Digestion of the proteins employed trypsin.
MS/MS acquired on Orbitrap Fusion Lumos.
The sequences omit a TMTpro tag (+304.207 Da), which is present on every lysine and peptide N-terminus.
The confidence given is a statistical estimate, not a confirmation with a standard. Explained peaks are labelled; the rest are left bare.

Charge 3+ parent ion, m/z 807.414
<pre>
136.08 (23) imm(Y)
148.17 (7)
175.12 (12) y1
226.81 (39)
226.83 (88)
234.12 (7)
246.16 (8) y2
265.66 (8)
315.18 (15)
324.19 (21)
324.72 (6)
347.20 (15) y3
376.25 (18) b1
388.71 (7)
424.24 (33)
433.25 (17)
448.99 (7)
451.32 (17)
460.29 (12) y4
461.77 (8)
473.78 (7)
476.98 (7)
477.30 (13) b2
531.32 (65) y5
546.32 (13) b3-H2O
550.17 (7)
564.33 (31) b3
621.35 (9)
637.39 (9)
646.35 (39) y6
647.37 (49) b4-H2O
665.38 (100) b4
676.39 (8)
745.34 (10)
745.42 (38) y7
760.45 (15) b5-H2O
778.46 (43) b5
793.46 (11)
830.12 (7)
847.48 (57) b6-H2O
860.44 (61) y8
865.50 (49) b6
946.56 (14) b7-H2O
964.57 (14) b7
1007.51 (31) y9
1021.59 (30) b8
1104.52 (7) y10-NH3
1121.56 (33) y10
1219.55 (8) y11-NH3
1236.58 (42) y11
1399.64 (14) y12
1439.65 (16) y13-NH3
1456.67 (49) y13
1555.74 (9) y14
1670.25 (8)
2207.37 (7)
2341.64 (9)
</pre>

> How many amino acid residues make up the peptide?
Length: 20 residues.

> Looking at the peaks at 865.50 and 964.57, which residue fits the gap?
gap=99.07; residue=valine (V); residue mass=99.07

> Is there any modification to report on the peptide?
The answer is no.

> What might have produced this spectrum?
{"ATSTISVGYDNFDVDALTAR": "99%"}

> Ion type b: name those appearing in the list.
b1, b2, b3, b4, b5, b6, b7 and b8.